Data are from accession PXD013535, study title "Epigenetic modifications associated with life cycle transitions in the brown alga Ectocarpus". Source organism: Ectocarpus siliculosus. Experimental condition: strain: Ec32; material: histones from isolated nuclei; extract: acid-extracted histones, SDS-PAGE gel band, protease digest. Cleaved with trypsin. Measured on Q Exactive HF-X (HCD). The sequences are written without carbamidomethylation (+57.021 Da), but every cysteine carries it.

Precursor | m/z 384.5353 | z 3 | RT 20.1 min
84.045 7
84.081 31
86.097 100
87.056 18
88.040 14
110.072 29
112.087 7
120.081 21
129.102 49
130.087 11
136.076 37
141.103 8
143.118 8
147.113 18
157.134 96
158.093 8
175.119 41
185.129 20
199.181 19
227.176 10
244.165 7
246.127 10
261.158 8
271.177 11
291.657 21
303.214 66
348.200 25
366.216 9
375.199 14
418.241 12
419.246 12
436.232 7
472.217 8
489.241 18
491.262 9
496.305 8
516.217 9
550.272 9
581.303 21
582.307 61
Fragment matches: 147.113 [y1]; 261.158 [y2]; 375.199 [y3]; 489.241 [y4]; 436.232 [b4]; 550.272 [b5]; 129.102 [y1-H2O]; 130.087 [y1-NH3]; 472.217 [y4-NH3]; 87.056 [a1]; 84.081 [immonium K-NH3]; 86.097 [immonium L/I]; 110.072 [immonium H]
Sequences that fit:
1. NLHANINNNK [0.99]
Monoisotopic mass: 1150.5843 Da
Cleavages seen: 6 of 9
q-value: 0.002
Protein: Uncharacterized protein ycf16 (ycf16, D1J705)
Neutral mass: 1150.584 Da